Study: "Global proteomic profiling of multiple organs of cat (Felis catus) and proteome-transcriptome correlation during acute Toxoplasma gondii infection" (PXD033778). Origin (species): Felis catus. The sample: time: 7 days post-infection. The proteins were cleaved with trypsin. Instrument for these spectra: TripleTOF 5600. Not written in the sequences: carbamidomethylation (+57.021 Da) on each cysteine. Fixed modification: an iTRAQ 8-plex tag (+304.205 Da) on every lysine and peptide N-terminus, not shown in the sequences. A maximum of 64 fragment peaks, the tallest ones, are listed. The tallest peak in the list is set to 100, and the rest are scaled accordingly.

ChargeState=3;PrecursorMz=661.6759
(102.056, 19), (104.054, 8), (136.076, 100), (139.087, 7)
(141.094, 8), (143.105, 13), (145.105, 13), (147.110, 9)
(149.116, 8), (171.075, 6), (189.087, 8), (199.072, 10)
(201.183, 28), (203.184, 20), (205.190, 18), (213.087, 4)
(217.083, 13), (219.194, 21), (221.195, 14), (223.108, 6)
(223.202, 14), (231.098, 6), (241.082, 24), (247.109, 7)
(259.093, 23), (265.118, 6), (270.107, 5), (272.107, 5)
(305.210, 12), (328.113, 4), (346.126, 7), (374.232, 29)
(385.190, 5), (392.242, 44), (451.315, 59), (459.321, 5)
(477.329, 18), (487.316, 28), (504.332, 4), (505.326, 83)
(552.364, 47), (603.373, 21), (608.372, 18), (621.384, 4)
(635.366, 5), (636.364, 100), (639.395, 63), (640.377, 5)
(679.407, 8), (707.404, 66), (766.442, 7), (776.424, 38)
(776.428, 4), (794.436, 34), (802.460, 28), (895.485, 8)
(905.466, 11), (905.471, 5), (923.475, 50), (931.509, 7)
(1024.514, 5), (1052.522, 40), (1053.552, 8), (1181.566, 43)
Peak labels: 451.315 (y(1) +K); 552.364 (y(2) +T); 639.395 (y(3) +S); 802.460 (y(4) +Y); 931.509 (y(5) +E); 392.242 (b(1) +S); 505.326 (b(2) +L); 636.364 (b(3) +M); 707.404 (b(4) +A); 794.436 (b(5) +S); 923.475 (b(6) +E); 1052.522 (b(7) +E); 1181.566 (b(8) +E); 621.384 (y(3)-H2O); 487.316 (b(2)-H2O); 776.428 (b(5)-H2O); 905.471 (b(6)-H2O); 477.329 (a(2)); 608.372 (a(3)); 679.407 (a(4)); 766.442 (a(5)); 895.485 (a(6)); 171.075 (internal ST-H2O); 189.087 (internal ST); 199.072 (internal SE-H2O); 217.083 (internal SE); 231.098 (internal EE-CO); 241.082 (internal EE-H2O); 259.093 (internal EE); 328.113 (internal SEE-H2O); 346.126 (internal SEE); 102.056 (Imm-E); 104.054 (Imm-M); 136.076 (Imm-Y); 305.210 (whole tag)
Candidates:
- SLMASEEEYSTK (prob. 0.99)
Chemical formula: C71[13C]14H139N19[15N]2O30S | Theoretical neutral mass: 1982.0128 Da | Mass error: -3.5 ppm | From protein: Tropomyosin 2 (TPM2, A0ABI7X2V9) | Species: Felis catus | Order not fixed by the main ion series: none